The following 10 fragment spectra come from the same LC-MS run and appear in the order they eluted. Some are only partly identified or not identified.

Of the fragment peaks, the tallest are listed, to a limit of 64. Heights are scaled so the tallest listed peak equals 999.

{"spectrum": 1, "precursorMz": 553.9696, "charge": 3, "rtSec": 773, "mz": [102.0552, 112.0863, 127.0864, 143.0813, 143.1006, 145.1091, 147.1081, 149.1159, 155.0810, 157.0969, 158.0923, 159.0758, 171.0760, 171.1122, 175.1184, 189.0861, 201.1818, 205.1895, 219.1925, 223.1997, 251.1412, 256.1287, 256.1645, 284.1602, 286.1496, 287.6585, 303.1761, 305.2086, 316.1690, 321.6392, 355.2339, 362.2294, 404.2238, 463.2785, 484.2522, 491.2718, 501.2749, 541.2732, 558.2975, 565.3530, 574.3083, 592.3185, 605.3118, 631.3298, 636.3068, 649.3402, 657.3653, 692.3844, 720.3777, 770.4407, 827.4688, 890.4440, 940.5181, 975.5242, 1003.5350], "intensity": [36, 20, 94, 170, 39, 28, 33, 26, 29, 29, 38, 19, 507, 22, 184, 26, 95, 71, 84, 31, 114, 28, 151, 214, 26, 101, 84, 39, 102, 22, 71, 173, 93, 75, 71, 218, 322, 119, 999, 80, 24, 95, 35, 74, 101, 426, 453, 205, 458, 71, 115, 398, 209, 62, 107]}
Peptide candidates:
* [iTRAQ8plex]-GETGAP[Oxidation]GLVGPTGAR: probable
Modifications: an iTRAQ 8-plex tag on the N-terminus and oxidation on P6; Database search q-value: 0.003; Organism: Ctenopharyngodon idella; Observed mass: 1658.887 Da; Order taken from the database: G13-A14
What each peak is: y6 558.2975; P[Oxidation]G internal 171.0760; b5 720.3777; y7 657.3653; b4 649.3402; b7 890.4440; y5 501.2749; b2 491.2718; P[Oxidation]GL internal 284.1602; y10 940.5181; a5 692.3844; y1 175.1184; b1 362.2294; P[Oxidation]G-28 internal 143.0813; y6-17 541.2732; y9 827.4688; y5^2+ 251.1412; b8 1003.5350; b3 592.3185; GP-28 internal 127.0864; y4 404.2238; y3 303.1761; a2 463.2785; b4-18 631.3298; y5-17 484.2522; y8 770.4407; cleaved tag 305.2086; y1-17 158.0923; imm E 102.0552; GP internal 155.0810; VG internal 157.0969; GPT internal 256.1287; y3-17 286.1496; b3-18 574.3083; GL internal 171.1122; imm R-17 112.0863; TG internal 159.0758

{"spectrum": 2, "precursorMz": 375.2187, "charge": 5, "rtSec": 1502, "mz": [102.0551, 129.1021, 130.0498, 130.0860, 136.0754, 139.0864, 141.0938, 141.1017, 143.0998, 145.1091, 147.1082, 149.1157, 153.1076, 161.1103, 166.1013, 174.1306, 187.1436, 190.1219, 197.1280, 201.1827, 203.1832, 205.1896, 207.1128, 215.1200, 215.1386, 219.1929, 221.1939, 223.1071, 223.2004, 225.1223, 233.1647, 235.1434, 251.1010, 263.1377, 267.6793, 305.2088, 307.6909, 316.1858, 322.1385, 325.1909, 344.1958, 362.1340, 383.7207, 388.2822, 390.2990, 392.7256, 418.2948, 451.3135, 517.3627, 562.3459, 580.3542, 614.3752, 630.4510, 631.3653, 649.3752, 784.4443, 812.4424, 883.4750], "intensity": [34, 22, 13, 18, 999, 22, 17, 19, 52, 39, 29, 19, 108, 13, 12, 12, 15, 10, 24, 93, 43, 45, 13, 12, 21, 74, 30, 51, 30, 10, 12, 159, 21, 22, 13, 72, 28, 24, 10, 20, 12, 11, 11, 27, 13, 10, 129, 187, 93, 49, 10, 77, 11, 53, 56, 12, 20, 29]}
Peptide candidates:
* K[iTRAQ8plex]ESYAIYVYK[iTRAQ8plex]: likely
Observed mass: 1871.057 Da
What each peak is: imm Y 136.0754; y1 451.3135; YV-28 internal 235.1434; y2 614.3752; cleaved tag 305.2088; b3 649.3752; b3-18 631.3653; SY-28 internal 223.1071; b2 562.3459; imm E 102.0551; b5 883.4750; y2^2+ 307.6909; b3-18^2+ 316.1858; YV internal 263.1377; SY internal 251.1010; b3^2+ 325.1909; b4 812.4424; a4 784.4443; SYA internal 322.1385

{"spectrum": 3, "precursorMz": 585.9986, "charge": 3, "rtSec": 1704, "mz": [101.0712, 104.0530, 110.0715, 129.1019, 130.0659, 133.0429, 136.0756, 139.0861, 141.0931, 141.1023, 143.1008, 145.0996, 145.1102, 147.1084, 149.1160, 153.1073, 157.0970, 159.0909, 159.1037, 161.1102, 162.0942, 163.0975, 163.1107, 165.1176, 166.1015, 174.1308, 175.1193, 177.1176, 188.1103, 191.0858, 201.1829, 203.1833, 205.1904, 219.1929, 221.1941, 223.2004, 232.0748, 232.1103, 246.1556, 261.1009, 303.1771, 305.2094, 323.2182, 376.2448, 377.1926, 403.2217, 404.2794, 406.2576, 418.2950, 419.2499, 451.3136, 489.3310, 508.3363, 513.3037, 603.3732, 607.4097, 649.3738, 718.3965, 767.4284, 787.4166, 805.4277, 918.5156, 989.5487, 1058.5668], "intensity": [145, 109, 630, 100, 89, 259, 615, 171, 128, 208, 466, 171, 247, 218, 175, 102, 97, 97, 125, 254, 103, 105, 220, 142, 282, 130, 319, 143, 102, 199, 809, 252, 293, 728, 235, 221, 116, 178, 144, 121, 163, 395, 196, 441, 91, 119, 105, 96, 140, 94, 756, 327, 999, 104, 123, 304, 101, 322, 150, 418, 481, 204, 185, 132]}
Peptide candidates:
* [iTRAQ8plex]-ALNN[Deamidated]SLAC[Carbamidomethyl]VGK[iTRAQ8plex]: confident
Modifications: an iTRAQ 8-plex tag on the N-terminus, deamidation on N4, carbamidomethylation on C8 and an iTRAQ 8-plex tag on K11; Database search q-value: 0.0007; Organism: Ctenopharyngodon idella; Observed mass: 1754.974 Da; Order taken from the database: none
What each peak is: y2 508.3363; y1 451.3136; b5 805.4277; b1 376.2448; b5-18 787.4166; cleaved tag 305.2094; b2 489.3310; b4 718.3965; y3 607.4097; imm C(cam) 133.0429; b6 918.5156; b7 989.5487; y4 767.4284; y2-17^2+ 246.1556; b3 603.3732

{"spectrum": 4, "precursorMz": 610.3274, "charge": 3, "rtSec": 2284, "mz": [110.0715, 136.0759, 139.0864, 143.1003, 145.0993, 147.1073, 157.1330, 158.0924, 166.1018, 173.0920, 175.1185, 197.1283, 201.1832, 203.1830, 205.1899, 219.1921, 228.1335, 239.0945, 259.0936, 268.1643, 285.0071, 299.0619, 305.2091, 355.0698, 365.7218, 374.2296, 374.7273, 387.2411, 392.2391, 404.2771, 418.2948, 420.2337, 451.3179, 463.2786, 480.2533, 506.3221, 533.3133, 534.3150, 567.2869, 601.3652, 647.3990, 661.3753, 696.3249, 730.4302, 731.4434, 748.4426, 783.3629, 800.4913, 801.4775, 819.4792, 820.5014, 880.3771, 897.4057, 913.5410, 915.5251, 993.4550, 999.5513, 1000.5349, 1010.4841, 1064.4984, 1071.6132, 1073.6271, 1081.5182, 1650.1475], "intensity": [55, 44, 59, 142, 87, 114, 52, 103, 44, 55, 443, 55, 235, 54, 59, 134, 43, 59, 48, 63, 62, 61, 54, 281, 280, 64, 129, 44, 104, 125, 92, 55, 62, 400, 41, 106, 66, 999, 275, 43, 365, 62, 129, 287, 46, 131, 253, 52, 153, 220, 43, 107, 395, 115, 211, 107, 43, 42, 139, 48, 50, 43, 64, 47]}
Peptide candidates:
* [iTRAQ8plex]-SAAITALNSESSFAR: confident
Modifications: an iTRAQ 8-plex tag on the N-terminus; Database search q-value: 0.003; Organism: Ctenopharyngodon idella; Observed mass: 1827.960 Da; Order taken from the database: S12-A14
What each peak is: b3 534.3150; y1 175.1185; b2 463.2786; y8 897.4057; b4 647.3990; b5-18 730.4302; y5 567.2869; y7 783.3629; b6 819.4792; b6-18 801.4775; y9 1010.4841; b5 748.4426; y6 696.3249; y9-17 993.4550; y8-17 880.3771; a3 506.3221; b1 392.2391; y1-17 158.0924; y10 1081.5182; TA internal 173.0920; cleaved tag 305.2091; y10-17 1064.4984; LN internal 228.1335; y4 480.2533

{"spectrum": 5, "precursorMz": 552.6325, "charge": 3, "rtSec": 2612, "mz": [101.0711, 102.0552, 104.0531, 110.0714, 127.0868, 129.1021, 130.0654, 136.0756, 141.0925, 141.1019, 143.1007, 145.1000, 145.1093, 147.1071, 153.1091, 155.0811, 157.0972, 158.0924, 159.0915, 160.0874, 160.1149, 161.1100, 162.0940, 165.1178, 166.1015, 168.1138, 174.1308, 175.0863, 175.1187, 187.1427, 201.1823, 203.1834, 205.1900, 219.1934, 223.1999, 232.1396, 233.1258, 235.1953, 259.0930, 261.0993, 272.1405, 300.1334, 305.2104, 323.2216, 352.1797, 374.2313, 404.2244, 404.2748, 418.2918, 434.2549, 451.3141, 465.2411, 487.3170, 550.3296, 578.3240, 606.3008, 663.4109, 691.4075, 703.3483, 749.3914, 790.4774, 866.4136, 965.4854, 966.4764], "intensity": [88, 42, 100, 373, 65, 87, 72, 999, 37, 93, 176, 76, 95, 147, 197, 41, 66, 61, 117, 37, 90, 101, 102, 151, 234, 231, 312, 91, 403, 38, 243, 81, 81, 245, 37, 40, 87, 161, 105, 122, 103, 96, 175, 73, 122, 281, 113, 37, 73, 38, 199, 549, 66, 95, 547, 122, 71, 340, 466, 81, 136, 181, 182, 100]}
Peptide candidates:
* [iTRAQ8plex]-C[Carbamidomethyl]LIVYPW[Oxidation]TQR: likely
Observed mass: 1654.876 Da
What each peak is: imm Y 136.0756; b1 465.2411; b2 578.3240; y5 703.3483; y1 175.1187; b3 691.4075; y7 965.4854; y6 866.4136; cleaved tag 305.2104; b4 790.4774; y5^2+ 352.1797; y4 606.3008; imm W 159.0915; y3 404.2244; PW[Oxidation]-28 internal 272.1405; PW[Oxidation] internal 300.1334; a2 550.3296; imm Q 101.0711; a3 663.4109; y1-17 158.0924

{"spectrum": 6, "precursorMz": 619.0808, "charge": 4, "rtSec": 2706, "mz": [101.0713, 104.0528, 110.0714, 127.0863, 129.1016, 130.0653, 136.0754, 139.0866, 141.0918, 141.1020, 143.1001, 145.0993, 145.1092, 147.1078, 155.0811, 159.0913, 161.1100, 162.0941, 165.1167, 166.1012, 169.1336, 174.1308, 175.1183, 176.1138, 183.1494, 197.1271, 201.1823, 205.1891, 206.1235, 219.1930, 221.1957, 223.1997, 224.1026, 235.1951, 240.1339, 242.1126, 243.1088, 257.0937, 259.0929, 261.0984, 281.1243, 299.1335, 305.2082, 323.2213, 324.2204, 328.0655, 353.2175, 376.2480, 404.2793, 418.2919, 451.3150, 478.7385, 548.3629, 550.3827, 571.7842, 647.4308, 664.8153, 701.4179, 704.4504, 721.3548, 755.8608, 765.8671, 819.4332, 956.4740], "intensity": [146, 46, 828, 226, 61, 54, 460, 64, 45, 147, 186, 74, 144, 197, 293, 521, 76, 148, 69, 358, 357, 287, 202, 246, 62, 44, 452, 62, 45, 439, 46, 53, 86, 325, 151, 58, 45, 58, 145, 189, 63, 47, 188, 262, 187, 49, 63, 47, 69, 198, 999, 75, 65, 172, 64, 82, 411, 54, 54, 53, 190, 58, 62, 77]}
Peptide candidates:
* [iTRAQ8plex]-TYFSH[Oxidation]WADLSPGSGPVK[iTRAQ8plex]: possible
Observed mass: 2472.294 Da
What each peak is: y1 451.3150; imm H 110.0714; imm W 159.0913; imm Y 136.0754; b8^2+ 664.8153; b10-18^2+ 755.8608; cleaved tag 305.2082; y3^2+ 324.2204; y2 550.3827; SPG-18 internal 224.1026; y3 647.4308; b5 956.4740; b5^2+ 478.7385; b6^2+ 571.7842; SPG internal 242.1126; y4 704.4504; b9^2+ 721.3548; PGSG internal 299.1335

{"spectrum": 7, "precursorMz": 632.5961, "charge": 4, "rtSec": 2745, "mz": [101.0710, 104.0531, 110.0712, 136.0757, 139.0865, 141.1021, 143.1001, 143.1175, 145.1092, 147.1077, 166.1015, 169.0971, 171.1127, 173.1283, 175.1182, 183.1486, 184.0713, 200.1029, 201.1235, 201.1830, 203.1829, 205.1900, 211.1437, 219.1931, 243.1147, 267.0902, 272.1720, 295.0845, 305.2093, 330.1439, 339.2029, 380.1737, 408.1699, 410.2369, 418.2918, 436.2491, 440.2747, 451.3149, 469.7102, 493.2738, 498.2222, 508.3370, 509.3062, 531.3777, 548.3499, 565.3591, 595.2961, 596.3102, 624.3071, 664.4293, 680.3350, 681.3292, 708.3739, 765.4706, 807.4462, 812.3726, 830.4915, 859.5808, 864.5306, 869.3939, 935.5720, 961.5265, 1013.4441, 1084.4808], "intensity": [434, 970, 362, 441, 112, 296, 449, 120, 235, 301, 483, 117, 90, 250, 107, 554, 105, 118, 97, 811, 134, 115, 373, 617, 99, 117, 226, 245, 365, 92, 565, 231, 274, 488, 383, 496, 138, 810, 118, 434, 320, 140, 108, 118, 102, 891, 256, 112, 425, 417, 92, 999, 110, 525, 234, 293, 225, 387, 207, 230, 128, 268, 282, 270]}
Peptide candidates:
* [iTRAQ8plex]-MGMGMGSGAVAPIQAVTVNK[iTRAQ8plex]: confident
Modifications: an iTRAQ 8-plex tag on the N-terminus and an iTRAQ 8-plex tag on K20; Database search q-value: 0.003; Organism: Ctenopharyngodon idella; Observed mass: 2526.355 Da; Order taken from the database: S7-G8, V10-Q14
What each peak is: b4 681.3292; imm M 104.0531; y2 565.3591; y1 451.3149; PIQ internal 339.2029; y4 765.4706; b1 436.2491; APIQ internal 410.2369; b2 493.2738; imm Q 101.0710; b3 624.3071; y3 664.4293; cleaved tag 305.2093; b5 812.3726; b8 1013.4441; b9 1084.4808; b6 869.3939; y5 864.5306; y6 935.5720; a3 596.3102; PIQAV internal 509.3062

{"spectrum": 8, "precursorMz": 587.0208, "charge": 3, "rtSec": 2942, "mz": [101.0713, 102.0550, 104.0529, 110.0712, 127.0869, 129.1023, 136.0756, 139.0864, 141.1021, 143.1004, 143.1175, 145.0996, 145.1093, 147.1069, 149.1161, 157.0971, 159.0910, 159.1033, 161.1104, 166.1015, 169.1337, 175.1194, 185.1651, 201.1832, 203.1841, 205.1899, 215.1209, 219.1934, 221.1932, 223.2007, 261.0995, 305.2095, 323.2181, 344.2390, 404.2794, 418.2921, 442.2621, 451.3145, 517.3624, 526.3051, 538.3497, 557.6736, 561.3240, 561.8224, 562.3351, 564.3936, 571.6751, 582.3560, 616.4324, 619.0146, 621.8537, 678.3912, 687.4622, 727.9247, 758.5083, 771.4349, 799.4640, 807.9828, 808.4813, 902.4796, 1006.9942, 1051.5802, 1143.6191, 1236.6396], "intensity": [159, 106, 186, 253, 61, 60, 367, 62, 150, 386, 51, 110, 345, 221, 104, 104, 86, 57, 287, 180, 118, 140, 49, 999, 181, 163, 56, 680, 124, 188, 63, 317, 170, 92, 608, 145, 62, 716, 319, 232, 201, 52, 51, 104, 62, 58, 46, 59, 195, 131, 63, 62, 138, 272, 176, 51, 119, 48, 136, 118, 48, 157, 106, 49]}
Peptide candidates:
* [iTRAQ8plex]-VIVAAVGDAVSK[iTRAQ8plex] with a sodium ion in place of a proton (+21.982 Da); the site is not settled: probable
Organism: Ctenopharyngodon idella; Observed mass: 1758.041 Da
What each peak is: y1 451.3145; b1 404.2794; b2 517.3624; cleaved tag 305.2095; y2 538.3497; b3 616.4324; b5 758.5083; b4 687.4622; y6 902.4796; y9 1143.6191; y10^2+ 621.8537; y11^2+ 678.3912

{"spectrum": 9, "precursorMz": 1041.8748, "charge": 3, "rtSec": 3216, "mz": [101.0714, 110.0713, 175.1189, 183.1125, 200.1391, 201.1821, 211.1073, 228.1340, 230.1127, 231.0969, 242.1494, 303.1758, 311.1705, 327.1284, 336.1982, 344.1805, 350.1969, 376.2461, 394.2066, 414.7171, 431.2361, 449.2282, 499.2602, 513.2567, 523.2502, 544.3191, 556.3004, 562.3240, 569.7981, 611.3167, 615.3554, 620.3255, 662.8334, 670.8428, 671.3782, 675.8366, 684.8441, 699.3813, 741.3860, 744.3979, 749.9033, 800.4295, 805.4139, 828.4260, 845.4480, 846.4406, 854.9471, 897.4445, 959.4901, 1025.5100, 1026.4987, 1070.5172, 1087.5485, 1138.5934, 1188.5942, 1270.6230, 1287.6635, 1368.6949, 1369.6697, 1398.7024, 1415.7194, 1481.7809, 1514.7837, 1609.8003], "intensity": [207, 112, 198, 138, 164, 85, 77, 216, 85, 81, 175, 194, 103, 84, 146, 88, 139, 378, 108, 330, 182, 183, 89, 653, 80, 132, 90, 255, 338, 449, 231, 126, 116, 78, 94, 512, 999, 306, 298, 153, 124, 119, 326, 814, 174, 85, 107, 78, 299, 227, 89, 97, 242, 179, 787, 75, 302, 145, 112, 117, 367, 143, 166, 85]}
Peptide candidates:
* [iTRAQ8plex]-AWHES[Dehydrated]QITEIQVQVTQNTEALQGAR: probable
Modifications: an iTRAQ 8-plex tag on the N-terminus and dehydration on S5; Organism: Ctenopharyngodon idella; Observed mass: 3122.603 Da; Order taken from the database: G23-A24
What each peak is: b9^2+ 684.8441; b4 828.4260; y11 1188.5942; b6^2+ 513.2567; b9-18^2+ 675.8366; b8-18^2+ 611.3167; b1 376.2461; y13 1415.7194; b7^2+ 569.7981; b4^2+ 414.7171; b11^2+ 805.4139; b3 699.3813; y12 1287.6635; y9 959.4901; b10^2+ 741.3860; b2 562.3240; y10 1087.5485; y6 615.3554; b6 1025.5100; QV internal 228.1340; imm Q 101.0714; y1 175.1189; y3 303.1758; b5^2+ 449.2282; y4 431.2361; b7 1138.5934; QI internal 242.1494; y8 845.4480; y14 1514.7837; QV-28 internal 200.1391; y7 744.3979; b9 1368.6949; b10 1481.7809; b3^2+ 350.1969; y5 544.3191; b8^2+ 620.3255; a4 800.4295; y13-17 1398.7024; imm H 110.0713; b12^2+ 854.9471; S[Dehydrated]QI internal 311.1705; y10-17 1070.5172; ITE internal 344.1805; b11 1609.8003; TQ internal 230.1127; b12-17^2+ 846.4406; ES[Dehydrated]Q internal 327.1284; TE internal 231.0969; b5 897.4445; y12-17 1270.6230

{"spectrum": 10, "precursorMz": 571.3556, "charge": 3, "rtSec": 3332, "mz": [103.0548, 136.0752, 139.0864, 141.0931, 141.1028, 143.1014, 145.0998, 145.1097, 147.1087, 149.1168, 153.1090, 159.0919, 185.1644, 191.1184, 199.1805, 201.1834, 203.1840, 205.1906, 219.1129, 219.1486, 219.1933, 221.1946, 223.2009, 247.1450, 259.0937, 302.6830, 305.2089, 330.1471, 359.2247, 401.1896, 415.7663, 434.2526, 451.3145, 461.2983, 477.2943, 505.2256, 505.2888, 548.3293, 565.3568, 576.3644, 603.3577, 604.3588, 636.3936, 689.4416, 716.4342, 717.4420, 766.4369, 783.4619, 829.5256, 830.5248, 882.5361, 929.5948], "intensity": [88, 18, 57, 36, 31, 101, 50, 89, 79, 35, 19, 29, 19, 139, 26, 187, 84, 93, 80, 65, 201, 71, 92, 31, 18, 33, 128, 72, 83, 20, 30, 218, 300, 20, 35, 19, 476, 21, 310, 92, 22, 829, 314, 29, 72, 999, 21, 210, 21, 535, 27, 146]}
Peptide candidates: no peptide assigned
Observed mass: 1711.045 Da

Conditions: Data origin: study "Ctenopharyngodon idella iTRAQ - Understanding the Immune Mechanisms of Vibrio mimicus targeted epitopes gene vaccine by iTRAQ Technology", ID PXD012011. Sample from Ctenopharyngodon idella. Digest: trypsin. Mass spectrometer used: Q Exactive.